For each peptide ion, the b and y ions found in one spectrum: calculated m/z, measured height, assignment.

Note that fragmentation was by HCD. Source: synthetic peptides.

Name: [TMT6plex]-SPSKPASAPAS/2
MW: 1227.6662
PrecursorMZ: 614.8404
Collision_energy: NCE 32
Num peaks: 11
274.140 83 y3
345.177 13 y4
399.240 5 b6++
478.274 12 b8++
526.801 16 b9++
562.319 10 b10++
600.299 19 y7
629.382 52 b4
797.472 12 b6
884.504 26 b7
955.541 100 b8

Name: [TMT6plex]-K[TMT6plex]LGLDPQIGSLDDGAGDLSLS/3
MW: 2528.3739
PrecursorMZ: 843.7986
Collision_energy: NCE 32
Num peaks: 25
219.134 12 y2
306.166 4 y3
350.760 2 b2++
435.812 3 b4++
493.326 100 b5++
541.852 3 b6++
587.428 5 b1
605.882 85 b7++
662.424 83 b8++
690.934 34 b9++
700.512 3 b2
734.450 53 b10++
790.992 20 b11++
848.506 43 b12++
870.618 4 b4
906.019 38 b13++
934.530 39 b14++
970.049 29 b15++
985.645 56 b5
998.559 9 b16++
1056.073 49 b17++
1112.615 7 b18++
1156.131 3 b19++
1210.756 4 b7
1323.840 6 b8

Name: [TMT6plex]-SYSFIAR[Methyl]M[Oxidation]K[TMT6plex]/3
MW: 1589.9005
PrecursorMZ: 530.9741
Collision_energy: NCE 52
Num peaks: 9
317.202 55 b1
376.276 37 y1
480.266 47 b2
523.311 5 y2
567.298 100 b3
714.366 49 b4
827.450 12 b5
898.487 6 b6
1215.639 5 b8

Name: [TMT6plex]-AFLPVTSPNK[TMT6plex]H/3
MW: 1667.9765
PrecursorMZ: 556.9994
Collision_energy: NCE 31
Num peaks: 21
156.077 82 y1
257.171 5 y2++
301.207 4 b1
314.192 4 y3++
362.719 91 y4++
406.235 31 y5++
448.276 16 b2
456.759 16 y6++
513.335 11 y2
554.819 8 y8++
561.360 100 b3
611.361 3 y9++
627.378 10 y3
658.413 3 b4
724.430 49 y4
757.481 66 b5
811.462 16 y5
858.529 13 b6
912.510 15 y6
945.561 15 b7
1108.631 3 y8

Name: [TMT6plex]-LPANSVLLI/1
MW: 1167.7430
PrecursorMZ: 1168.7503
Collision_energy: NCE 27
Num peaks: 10
343.254 54 b1
440.307 3 b2
511.344 12 b3
625.387 18 b4
658.413 1 y6
712.419 27 b5
811.488 74 b6
826.503 47 y8
924.572 91 b7
1037.656 100 b8

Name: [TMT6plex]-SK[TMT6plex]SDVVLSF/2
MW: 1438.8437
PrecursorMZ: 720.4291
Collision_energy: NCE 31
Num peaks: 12
166.086 3 y1
253.118 7 y2
366.202 1 y3
438.763 55 b4++
488.297 36 b5++
537.832 100 b6++
594.374 94 b7++
637.890 44 b8++
876.519 6 b4
975.588 7 b5
1074.656 12 b6
1187.740 5 b7

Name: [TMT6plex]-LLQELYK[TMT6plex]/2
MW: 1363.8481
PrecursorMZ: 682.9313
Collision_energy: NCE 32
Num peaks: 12
343.254 100 b1
376.276 52 y1
456.338 70 b2
539.339 56 y2
584.397 45 b3
652.423 53 y3
713.440 60 b4
781.466 49 y4
826.524 48 b5
909.524 65 y5
989.587 27 b6
1022.608 91 y6

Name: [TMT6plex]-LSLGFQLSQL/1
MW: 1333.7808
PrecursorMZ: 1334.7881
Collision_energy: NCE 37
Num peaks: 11
260.160 2 y2
343.254 67 b1
347.193 1 y3
430.286 100 b2
543.370 47 b3
600.392 99 b4
747.460 63 b5
875.519 78 b6
988.603 18 b7
1075.635 10 b8
1203.693 3 b9

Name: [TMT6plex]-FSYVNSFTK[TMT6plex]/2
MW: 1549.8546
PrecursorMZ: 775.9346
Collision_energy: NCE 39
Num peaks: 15
376.276 78 y1
377.239 91 b1
464.271 100 b2
477.323 65 y2
624.392 33 y3
627.334 98 b3
711.424 43 y4
726.402 59 b4
825.467 59 y5
840.445 42 b5
924.535 27 y6
927.477 25 b6
1074.546 12 b7
1087.599 10 y7
1174.631 18 y8

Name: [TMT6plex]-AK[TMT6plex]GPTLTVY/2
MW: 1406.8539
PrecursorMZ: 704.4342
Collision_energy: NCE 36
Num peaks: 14
182.081 4 y1
281.150 3 y2
301.207 4 b1
406.773 2 b4++
457.297 45 b5++
513.839 67 b6++
564.363 100 b7++
613.897 21 b8++
658.465 6 b2
715.487 4 b3
913.587 8 b5
1026.671 8 b6
1107.661 3 y8
1127.719 7 b7

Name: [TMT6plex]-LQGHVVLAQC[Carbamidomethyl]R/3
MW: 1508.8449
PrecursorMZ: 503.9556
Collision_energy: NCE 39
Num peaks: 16
175.119 12 y1
333.200 100 b4++
335.150 4 y2
343.254 12 b1
382.734 20 b5++
432.269 6 b6++
463.208 7 y3
471.313 25 b2
488.811 1 b7++
528.334 69 b3
534.245 29 y4
647.329 41 y5
665.393 29 b4
746.398 40 y6
764.462 1 b5
845.466 9 y7

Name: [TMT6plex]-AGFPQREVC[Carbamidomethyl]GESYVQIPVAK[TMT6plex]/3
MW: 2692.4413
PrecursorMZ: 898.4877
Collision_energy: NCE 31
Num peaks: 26
301.207 3 b1
322.221 12 y4++
358.229 1 b2
376.276 13 y1
378.763 2 y5++
447.313 13 y2
505.297 4 b3
546.381 5 y3
557.814 2 b8++
637.829 1 b9++
643.434 100 y4
666.340 2 b10++
730.861 9 b11++
756.518 11 y5
774.377 9 b12++
855.909 16 b13++
884.577 9 y6
905.443 27 b14++
969.472 78 b15++
983.645 3 y7
1026.015 45 b16++
1095.083 3 y17++
1124.075 2 b18++
1159.594 2 b19++
1197.128 3 y19++
1460.715 1 b11

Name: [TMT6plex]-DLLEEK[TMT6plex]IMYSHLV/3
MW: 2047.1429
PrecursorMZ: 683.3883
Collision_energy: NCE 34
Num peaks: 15
118.086 1 y1
231.170 11 y2
345.197 12 b1
368.229 8 y3
455.261 3 y4
458.281 9 b2
571.365 8 b3
593.858 50 b6++
650.400 68 b7++
700.408 6 b4
715.920 69 b8++
797.452 56 b9++
829.450 4 b5
840.968 100 b10++
909.497 6 b11++

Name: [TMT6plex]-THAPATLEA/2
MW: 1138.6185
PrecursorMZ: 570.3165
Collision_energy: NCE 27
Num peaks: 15
219.098 7 y2
318.687 3 b4++
332.182 5 y3
354.206 16 b5++
404.729 51 b6++
433.229 2 y4
461.271 32 b7++
468.277 9 b2
525.793 100 b8++
539.314 36 b3
601.319 10 y6
672.356 1 y7
707.404 9 b5
808.451 9 b6
921.536 8 b7